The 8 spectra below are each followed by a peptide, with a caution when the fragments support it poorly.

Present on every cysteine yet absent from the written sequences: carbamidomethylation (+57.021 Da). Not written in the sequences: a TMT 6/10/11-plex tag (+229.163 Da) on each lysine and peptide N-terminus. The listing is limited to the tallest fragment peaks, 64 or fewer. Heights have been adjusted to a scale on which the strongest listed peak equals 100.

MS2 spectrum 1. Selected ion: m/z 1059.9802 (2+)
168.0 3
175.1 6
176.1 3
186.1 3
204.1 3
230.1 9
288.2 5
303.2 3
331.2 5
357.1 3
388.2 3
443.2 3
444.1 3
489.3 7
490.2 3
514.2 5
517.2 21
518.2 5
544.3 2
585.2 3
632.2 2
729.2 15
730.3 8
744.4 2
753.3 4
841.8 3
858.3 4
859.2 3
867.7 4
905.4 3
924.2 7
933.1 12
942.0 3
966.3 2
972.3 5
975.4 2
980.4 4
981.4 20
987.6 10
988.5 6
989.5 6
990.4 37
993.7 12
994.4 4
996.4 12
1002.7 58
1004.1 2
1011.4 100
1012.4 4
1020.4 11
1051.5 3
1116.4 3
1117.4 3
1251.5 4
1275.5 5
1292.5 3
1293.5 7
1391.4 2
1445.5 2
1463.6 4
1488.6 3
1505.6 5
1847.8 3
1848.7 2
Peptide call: TGEPDEEEGTFRSS[+79.9663]IR
Estimated confidence: 75%
Close rivals: TGEPDEEEGTFRS[+79.9663]SIR 20%
The fragments leave the site open.
Source protein: Phospholemman (FXYD1, O00168)
Precursor neutral mass: 2117.946 Da
What each peak is (best match):
168.0 3 n/a
175.1 6 y1
176.1 3 n/a
186.1 3 n/a
204.1 3 n/a
230.1 9 n/a
288.2 5 y2
303.2 3 a1
331.2 5 b1
357.1 3 y3-H3PO4
388.2 3 b2
443.2 3 n/a
444.1 3 n/a
489.3 7 a3
490.2 3 n/a
514.2 5 n/a
517.2 21 b3
518.2 5 b3 isotope
544.3 2 n/a
585.2 3 n/a
632.2 2 n/a
729.2 15 b5
730.3 8 b5 isotope
744.4 2 n/a
753.3 4 n/a
841.8 3 n/a
858.3 4 b6
859.2 3 n/a
867.7 4 n/a
905.4 3 y8-H3PO4
924.2 7 n/a
933.1 12 n/a
942.0 3 n/a
966.3 2 n/a
972.3 5 n/a
975.4 2 n/a
980.4 4 n/a
981.4 20 n/a
987.6 10 b7
988.5 6 b7 isotope
989.5 6 n/a
990.4 37 n/a
993.7 12 n/a
994.4 4 n/a
996.4 12 n/a
1002.7 58 n/a
1004.1 2 n/a
1011.4 100 parent-H3PO4++
1012.4 4 n/a
1020.4 11 n/a
1051.5 3 n/a
1116.4 3 b8
1117.4 3 n/a
1251.5 4 n/a
1275.5 5 n/a
1292.5 3 y11-H3PO4
1293.5 7 n/a
1391.4 2 n/a
1445.5 2 n/a
1463.6 4 n/a
1488.6 3 y12-NH3
1505.6 5 y12
1847.8 3 n/a
1848.7 2 n/a

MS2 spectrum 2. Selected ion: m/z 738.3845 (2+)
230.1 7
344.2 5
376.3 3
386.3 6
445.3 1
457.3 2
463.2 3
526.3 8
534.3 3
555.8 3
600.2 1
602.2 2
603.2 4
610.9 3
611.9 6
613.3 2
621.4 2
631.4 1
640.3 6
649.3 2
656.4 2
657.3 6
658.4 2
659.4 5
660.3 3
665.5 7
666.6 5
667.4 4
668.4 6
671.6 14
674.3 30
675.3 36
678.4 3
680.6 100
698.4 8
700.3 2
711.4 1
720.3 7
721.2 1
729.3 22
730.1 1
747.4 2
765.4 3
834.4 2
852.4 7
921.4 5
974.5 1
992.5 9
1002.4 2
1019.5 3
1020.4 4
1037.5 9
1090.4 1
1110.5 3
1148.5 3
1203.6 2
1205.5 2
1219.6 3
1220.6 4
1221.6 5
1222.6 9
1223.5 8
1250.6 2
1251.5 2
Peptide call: RAS[+79.9663]SSGSASK
Estimated confidence: 75%
Close rivals: RASS[+79.9663]SGSASK 15%; RASSS[+79.9663]GSASK 10%
The fragments leave the site open.
Source protein: Microtubule-associated protein RP/EB family member 2 (MAPRE2, Q15555)
Precursor neutral mass: 1474.754 Da
What each peak is (best match):
230.1 7 n/a
344.2 5 n/a
376.3 3 y1
386.3 6 b1
445.3 1 n/a
457.3 2 b2
463.2 3 y2
526.3 8 b3-H3PO4
534.3 3 y3
555.8 3 n/a
600.2 1 n/a
602.2 2 n/a
603.2 4 n/a
610.9 3 n/a
611.9 6 n/a
613.3 2 b4-H3PO4
621.4 2 y4
631.4 1 n/a
640.3 6 n/a
649.3 2 n/a
656.4 2 n/a
657.3 6 n/a
658.4 2 n/a
659.4 5 n/a
660.3 3 n/a
665.5 7 n/a
666.6 5 n/a
667.4 4 n/a
668.4 6 n/a
671.6 14 n/a
674.3 30 n/a
675.3 36 n/a
678.4 3 y5
680.6 100 n/a
698.4 8 n/a
700.3 2 b5-H3PO4
711.4 1 n/a
720.3 7 n/a
721.2 1 n/a
729.3 22 parent-H2O++
730.1 1 n/a
747.4 2 n/a
765.4 3 y6
834.4 2 n/a
852.4 7 y7
921.4 5 y8-H3PO4
974.5 1 n/a
992.5 9 y9-H3PO4
1002.4 2 n/a
1019.5 3 y8
1020.4 4 n/a
1037.5 9 n/a
1090.4 1 n/a
1110.5 3 n/a
1148.5 3 n/a
1203.6 2 n/a
1205.5 2 n/a
1219.6 3 n/a
1220.6 4 n/a
1221.6 5 n/a
1222.6 9 n/a
1223.5 8 n/a
1250.6 2 n/a
1251.5 2 n/a

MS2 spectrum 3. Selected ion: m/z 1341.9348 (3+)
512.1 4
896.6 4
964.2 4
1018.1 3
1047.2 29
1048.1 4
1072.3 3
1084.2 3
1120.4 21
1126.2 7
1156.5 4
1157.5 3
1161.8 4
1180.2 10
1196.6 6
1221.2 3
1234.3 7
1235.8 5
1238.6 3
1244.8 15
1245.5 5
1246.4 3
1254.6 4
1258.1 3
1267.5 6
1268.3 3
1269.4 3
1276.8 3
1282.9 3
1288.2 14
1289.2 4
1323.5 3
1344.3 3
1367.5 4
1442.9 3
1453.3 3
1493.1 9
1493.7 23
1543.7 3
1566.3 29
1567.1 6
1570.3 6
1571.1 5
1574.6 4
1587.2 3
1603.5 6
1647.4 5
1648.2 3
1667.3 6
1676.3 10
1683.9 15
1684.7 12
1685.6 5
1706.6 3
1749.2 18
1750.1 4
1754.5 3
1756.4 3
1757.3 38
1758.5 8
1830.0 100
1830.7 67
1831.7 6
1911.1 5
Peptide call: no reliable match
Precursor neutral mass: 4022.783 Da

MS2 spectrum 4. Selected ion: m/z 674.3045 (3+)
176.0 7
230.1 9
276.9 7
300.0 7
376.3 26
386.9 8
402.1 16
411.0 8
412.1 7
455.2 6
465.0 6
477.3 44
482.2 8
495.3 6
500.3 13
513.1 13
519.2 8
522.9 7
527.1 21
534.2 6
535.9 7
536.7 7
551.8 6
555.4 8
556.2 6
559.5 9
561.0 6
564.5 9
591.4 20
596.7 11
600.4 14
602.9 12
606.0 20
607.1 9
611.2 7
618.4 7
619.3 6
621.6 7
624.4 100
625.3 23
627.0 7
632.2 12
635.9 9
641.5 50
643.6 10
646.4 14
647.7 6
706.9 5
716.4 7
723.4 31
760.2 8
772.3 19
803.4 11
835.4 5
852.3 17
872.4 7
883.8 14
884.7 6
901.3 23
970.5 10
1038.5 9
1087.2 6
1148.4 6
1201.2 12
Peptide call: T[+79.9663]VDM[+15.9949]ES[+79.9663]TEVFTK
Estimated confidence: 80%
Close rivals: T[+79.9663]VDM[+15.9949]EST[+79.9663]EVFTK 20%
The fragments leave the site open.
Precursor neutral mass: 2019.892 Da
What each peak is (best match):
176.0 7 n/a
230.1 9 n/a
276.9 7 n/a
300.0 7 n/a
376.3 26 y1
386.9 8 b4++
402.1 16 n/a
411.0 8 n/a
412.1 7 n/a
455.2 6 n/a
465.0 6 n/a
477.3 44 y2
482.2 8 a2
495.3 6 n/a
500.3 13 n/a
513.1 13 n/a
519.2 8 n/a
522.9 7 n/a
527.1 21 n/a
534.2 6 n/a
535.9 7 n/a
536.7 7 n/a
551.8 6 y7-H2O++
555.4 8 n/a
556.2 6 n/a
559.5 9 n/a
561.0 6 y7++
564.5 9 n/a
591.4 20 n/a
596.7 11 n/a
600.4 14 n/a
602.9 12 n/a
606.0 20 n/a
607.1 9 n/a
611.2 7 n/a
618.4 7 n/a
619.3 6 n/a
621.6 7 n/a
624.4 100 y3
625.3 23 n/a
627.0 7 n/a
632.2 12 n/a
635.9 9 n/a
641.5 50 parent-H3PO4+++
643.6 10 n/a
646.4 14 n/a
647.7 6 n/a
706.9 5 n/a
716.4 7 n/a
723.4 31 y4
760.2 8 n/a
772.3 19 b4
803.4 11 b5-H3PO4
835.4 5 y5-NH3
852.3 17 n/a
872.4 7 n/a
883.8 14 n/a
884.7 6 n/a
901.3 23 b5
970.5 10 n/a
1038.5 9 n/a
1087.2 6 n/a
1148.4 6 n/a
1201.2 12 n/a

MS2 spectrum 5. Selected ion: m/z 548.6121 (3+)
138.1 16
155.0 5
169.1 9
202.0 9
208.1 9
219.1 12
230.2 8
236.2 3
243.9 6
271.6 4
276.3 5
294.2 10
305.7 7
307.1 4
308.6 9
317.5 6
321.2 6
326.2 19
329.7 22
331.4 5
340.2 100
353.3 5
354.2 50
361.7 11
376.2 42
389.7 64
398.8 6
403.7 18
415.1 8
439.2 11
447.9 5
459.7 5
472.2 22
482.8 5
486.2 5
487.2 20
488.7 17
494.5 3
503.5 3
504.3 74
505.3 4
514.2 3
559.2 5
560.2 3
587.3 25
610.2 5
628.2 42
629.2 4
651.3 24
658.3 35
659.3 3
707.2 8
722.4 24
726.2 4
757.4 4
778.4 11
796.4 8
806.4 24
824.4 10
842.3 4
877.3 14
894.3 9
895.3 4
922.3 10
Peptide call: GQGSS[+79.9663]PVAM[+15.9949]QK
Estimated confidence: 95%
Elemental formula: C60[13C]8H117N16[15N]2O24PS
Cleavages seen: 8 of 10
Source protein: Vinculin (VCL, P18206)
Precursor neutral mass: 1642.814 Da
Order taken from the database: G1-Q2, P6-V7
What each peak is:
138.1 16 n/a
155.0 5 n/a
169.1 9 n/a
202.0 9 n/a
208.1 9 b2++
219.1 12 n/a
230.2 8 n/a
236.2 3 n/a
243.9 6 n/a
271.6 4 n/a
276.3 5 n/a
294.2 10 n/a
305.7 7 n/a
307.1 4 n/a
308.6 9 n/a
317.5 6 n/a
321.2 6 n/a
326.2 19 y3++
329.7 22 n/a
331.4 5 n/a
340.2 100 n/a
353.3 5 n/a
354.2 50 n/a
361.7 11 y4++
376.2 42 y1
389.7 64 n/a
398.8 6 n/a
403.7 18 n/a
415.1 8 b2
439.2 11 n/a
447.9 5 n/a
459.7 5 y6++
472.2 22 b3
482.8 5 n/a
486.2 5 y2-H2O
487.2 20 y2-NH3
488.7 17 n/a
494.5 3 n/a
503.5 3 n/a
504.3 74 y2
505.3 4 y2 isotope
514.2 3 n/a
559.2 5 b4
560.2 3 n/a
587.3 25 y8++
610.2 5 n/a
628.2 42 b5-H3PO4
629.2 4 b5-H3PO4 isotope
651.3 24 y3
658.3 35 n/a
659.3 3 n/a
707.2 8 n/a
722.4 24 y4
726.2 4 b5
757.4 4 n/a
778.4 11 n/a
796.4 8 n/a
806.4 24 n/a
824.4 10 b7-H3PO4
842.3 4 n/a
877.3 14 n/a
894.3 9 n/a
895.3 4 n/a
922.3 10 b7

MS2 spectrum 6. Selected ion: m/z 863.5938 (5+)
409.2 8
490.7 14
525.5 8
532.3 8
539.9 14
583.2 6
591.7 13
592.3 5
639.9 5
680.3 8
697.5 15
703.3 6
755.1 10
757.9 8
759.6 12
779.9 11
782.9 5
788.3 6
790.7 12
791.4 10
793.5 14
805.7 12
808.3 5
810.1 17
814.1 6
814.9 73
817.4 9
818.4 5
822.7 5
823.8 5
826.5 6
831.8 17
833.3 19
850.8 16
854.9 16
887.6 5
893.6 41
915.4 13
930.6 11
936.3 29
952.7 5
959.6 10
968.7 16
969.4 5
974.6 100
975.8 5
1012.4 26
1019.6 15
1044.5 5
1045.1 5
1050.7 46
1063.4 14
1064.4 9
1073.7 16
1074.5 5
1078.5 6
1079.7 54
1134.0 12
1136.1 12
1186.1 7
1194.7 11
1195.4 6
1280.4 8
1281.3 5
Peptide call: QIS[+79.9663]YNYSDLDQSNVTEETPEGEEHHPVADTENK
Estimated confidence: 80%
Close rivals: QISYNYSDLDQSNVTEETPEGEEHHPVADT[+79.9663]ENK 10%; QISY[+79.9663]NYSDLDQSNVTEETPEGEEHHPVADTENK 5%
The fragments leave the site open.
Source protein: SERPINE1 mRNA-binding protein 1 (SERBP1, Q8NC51)
Precursor neutral mass: 4312.933 Da
What each peak is (best match):
409.2 8 n/a
490.7 14 n/a
525.5 8 n/a
532.3 8 n/a
539.9 14 n/a
583.2 6 n/a
591.7 13 n/a
592.3 5 n/a
639.9 5 n/a
680.3 8 n/a
697.5 15 b9++
703.3 6 n/a
755.1 10 n/a
757.9 8 n/a
759.6 12 n/a
779.9 11 n/a
782.9 5 n/a
788.3 6 n/a
790.7 12 n/a
791.4 10 n/a
793.5 14 y19+++
805.7 12 n/a
808.3 5 n/a
810.1 17 n/a
814.1 6 n/a
814.9 73 n/a
817.4 9 b5-H3PO4 or y5-H2O
818.4 5 n/a
822.7 5 n/a
823.8 5 n/a
826.5 6 n/a
831.8 17 n/a
833.3 19 n/a
850.8 16 n/a
854.9 16 n/a
887.6 5 n/a
893.6 41 y22+++
915.4 13 b5
930.6 11 n/a
936.3 29 y23+++
952.7 5 n/a
959.6 10 y15++
968.7 16 n/a
969.4 5 n/a
974.6 100 y24+++
975.8 5 n/a
1012.4 26 y25+++
1019.6 15 b15++
1044.5 5 n/a
1045.1 5 n/a
1050.7 46 y26+++
1063.4 14 n/a
1064.4 9 n/a
1073.7 16 n/a
1074.5 5 n/a
1078.5 6 b6
1079.7 54 y27+++
1134.0 12 y28+++
1136.1 12 n/a
1186.1 7 n/a
1194.7 11 n/a
1195.4 6 n/a
1280.4 8 b8
1281.3 5 b8 isotope

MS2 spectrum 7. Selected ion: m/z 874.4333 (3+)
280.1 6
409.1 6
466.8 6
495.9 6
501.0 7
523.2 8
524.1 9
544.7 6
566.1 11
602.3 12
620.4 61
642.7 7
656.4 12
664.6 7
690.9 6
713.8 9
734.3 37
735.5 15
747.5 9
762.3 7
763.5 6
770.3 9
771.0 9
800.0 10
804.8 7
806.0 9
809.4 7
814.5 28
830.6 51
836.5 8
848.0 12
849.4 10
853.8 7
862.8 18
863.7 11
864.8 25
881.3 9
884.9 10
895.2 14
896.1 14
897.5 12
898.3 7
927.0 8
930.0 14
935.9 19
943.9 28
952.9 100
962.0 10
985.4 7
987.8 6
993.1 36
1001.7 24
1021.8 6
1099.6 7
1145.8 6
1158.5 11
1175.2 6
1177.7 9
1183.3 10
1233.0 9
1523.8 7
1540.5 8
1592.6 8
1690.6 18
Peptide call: KTEDS[+79.9663]FYNNSYNPFK
Estimated confidence: 98%
Elemental formula: C108[13C]12H177N23[15N]3O37P
Cleavages seen: 7 of 14
Source protein: EH domain-binding protein 1 (EHBP1, Q8NDI1)
Precursor neutral mass: 2620.278 Da
Order taken from the database: K1-D4, F6-N8, N9-S10, F14-K15
What each peak is:
280.1 6 n/a
409.1 6 n/a
466.8 6 b4++
495.9 6 n/a
501.0 7 n/a
523.2 8 y2
524.1 9 n/a
544.7 6 n/a
566.1 11 n/a
602.3 12 y3-H2O
620.4 61 y3
642.7 7 n/a
656.4 12 b7-H3PO4++
664.6 7 n/a
690.9 6 n/a
713.8 9 b8-H3PO4++
734.3 37 y4
735.5 15 y4 isotope
747.5 9 n/a
762.3 7 n/a
763.5 6 n/a
770.3 9 b9-H3PO4++
771.0 9 n/a
800.0 10 n/a
804.8 7 n/a
806.0 9 n/a
809.4 7 n/a
814.5 28 n/a
830.6 51 n/a
836.5 8 y11-H2O++
848.0 12 n/a
849.4 10 n/a
853.8 7 n/a
862.8 18 b10++
863.7 11 n/a
864.8 25 n/a
881.3 9 n/a
884.9 10 n/a
895.2 14 n/a
896.1 14 n/a
897.5 12 y5
898.3 7 y5 isotope
927.0 8 n/a
930.0 14 n/a
935.9 19 b11-NH3++ or b11-H2O++
943.9 28 n/a
952.9 100 b12-H3PO4++
962.0 10 n/a
985.4 7 n/a
987.8 6 n/a
993.1 36 n/a
1001.7 24 b12++ or b5-H3PO4
1021.8 6 n/a
1099.6 7 b5
1145.8 6 n/a
1158.5 11 n/a
1175.2 6 n/a
1177.7 9 n/a
1183.3 10 n/a
1233.0 9 n/a
1523.8 7 b8
1540.5 8 n/a
1592.6 8 n/a
1690.6 18 n/a

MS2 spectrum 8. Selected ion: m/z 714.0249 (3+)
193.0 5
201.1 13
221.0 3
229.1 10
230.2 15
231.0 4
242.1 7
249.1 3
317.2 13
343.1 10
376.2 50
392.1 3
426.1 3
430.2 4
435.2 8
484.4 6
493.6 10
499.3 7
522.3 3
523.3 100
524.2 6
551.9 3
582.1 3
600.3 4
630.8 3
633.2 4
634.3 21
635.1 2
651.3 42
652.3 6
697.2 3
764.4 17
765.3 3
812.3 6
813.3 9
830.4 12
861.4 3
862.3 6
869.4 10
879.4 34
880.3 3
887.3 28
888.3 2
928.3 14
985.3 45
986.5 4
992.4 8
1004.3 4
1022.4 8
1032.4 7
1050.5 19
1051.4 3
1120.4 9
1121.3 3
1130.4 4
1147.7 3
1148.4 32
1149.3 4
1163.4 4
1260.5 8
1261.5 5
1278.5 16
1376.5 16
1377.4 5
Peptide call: LSS[+79.9663]TDDGYIDLQFK
Estimated confidence: 75%
Close rivals: LSST[+79.9663]DDGYIDLQFK 20%
The fragments leave the site open.
Source protein: Transmembrane protein 230 (TMEM230, Q96A57)
Precursor neutral mass: 2139.053 Da
What each peak is (best match):
193.0 5 n/a
201.1 13 n/a
221.0 3 n/a
229.1 10 n/a
230.2 15 n/a
231.0 4 n/a
242.1 7 n/a
249.1 3 n/a
317.2 13 n/a
343.1 10 b1
376.2 50 y1
392.1 3 n/a
426.1 3 n/a
430.2 4 b2
435.2 8 n/a
484.4 6 n/a
493.6 10 b7++
499.3 7 b3-H3PO4
522.3 3 n/a
523.3 100 y2
524.2 6 y2 isotope
551.9 3 n/a
582.1 3 b9-H3PO4++
600.3 4 b4-H3PO4
630.8 3 n/a
633.2 4 y3-H2O
634.3 21 y3-NH3
635.1 2 y3-NH3 isotope
651.3 42 y3
652.3 6 y3 isotope
697.2 3 n/a
764.4 17 y4
765.3 3 y4 isotope
812.3 6 n/a
813.3 9 b5
830.4 12 b6-H3PO4
861.4 3 y5-H2O
862.3 6 y5-NH3
869.4 10 n/a
879.4 34 y5
880.3 3 y5 isotope
887.3 28 b7-H3PO4
888.3 2 b7-H3PO4 isotope
928.3 14 b6
985.3 45 b7
986.5 4 n/a
992.4 8 y6
1004.3 4 n/a
1022.4 8 n/a
1032.4 7 n/a
1050.5 19 b8-H3PO4
1051.4 3 b8-H3PO4 isotope
1120.4 9 a8
1121.3 3 n/a
1130.4 4 b8-H2O
1147.7 3 n/a
1148.4 32 b8
1149.3 4 b8 isotope
1163.4 4 b9-H3PO4
1260.5 8 n/a
1261.5 5 b9
1278.5 16 b10-H3PO4
1376.5 16 b10
1377.4 5 b10 isotope

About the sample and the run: The sample was sourced from Homo sapiens. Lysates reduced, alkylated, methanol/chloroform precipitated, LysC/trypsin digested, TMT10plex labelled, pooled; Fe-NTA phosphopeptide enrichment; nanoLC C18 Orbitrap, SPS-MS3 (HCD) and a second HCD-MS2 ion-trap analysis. Instrument used: Orbitrap Fusion. Expect fragment mass errors of up to 0.5 m/z.